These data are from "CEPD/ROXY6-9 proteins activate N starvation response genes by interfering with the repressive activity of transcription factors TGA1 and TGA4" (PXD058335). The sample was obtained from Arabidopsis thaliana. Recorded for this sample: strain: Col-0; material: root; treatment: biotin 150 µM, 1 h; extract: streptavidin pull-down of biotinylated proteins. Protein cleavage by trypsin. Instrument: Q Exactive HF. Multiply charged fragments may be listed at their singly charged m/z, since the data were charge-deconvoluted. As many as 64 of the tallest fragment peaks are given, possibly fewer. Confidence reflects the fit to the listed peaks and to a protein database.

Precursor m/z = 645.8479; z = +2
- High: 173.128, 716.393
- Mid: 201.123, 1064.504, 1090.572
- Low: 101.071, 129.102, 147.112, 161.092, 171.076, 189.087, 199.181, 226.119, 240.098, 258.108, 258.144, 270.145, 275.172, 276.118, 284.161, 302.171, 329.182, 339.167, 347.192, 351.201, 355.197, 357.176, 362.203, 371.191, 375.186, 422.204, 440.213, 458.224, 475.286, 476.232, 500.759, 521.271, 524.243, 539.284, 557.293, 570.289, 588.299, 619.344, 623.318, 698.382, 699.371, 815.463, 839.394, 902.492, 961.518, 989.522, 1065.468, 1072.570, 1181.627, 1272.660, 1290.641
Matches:
#1 TVTSSVPGSLSQK 0.99
Chemical formula: C54H95N15O21; Theoretical neutral mass: 1289.6827 Da; Matched intensity: 78%; Bonds covered: 10 of 12; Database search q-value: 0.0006; Order taken from the database: T1-V2, G8-S9
Fragment ions:
imm. Q 101.071
y1-H2O 129.102
y1 147.112
internal-TS-CO 161.092
internal-TS-H2O 171.076
a2 173.128
internal-TS 189.087
b2 201.123
internal-TSS-H2O 258.108
y2-NH3 258.144
y2 275.172
internal-TSS 276.118
b3-H2O 284.161
b3 302.171
internal-LSQ 329.182
internal-PGSL 355.197
y3 362.203
b4-H2O 371.191
internal-VTSS 375.186
b5-H2O 458.224
y4 475.286
b5 476.232
b6-H2O 557.293
internal-PGSLSQ 570.289
y6 619.344
y7-H2O 698.382
y7-NH3 699.371
y7 716.393
y8 815.463
y9 902.492
y10 989.522
y11-H2O 1072.570
y11 1090.572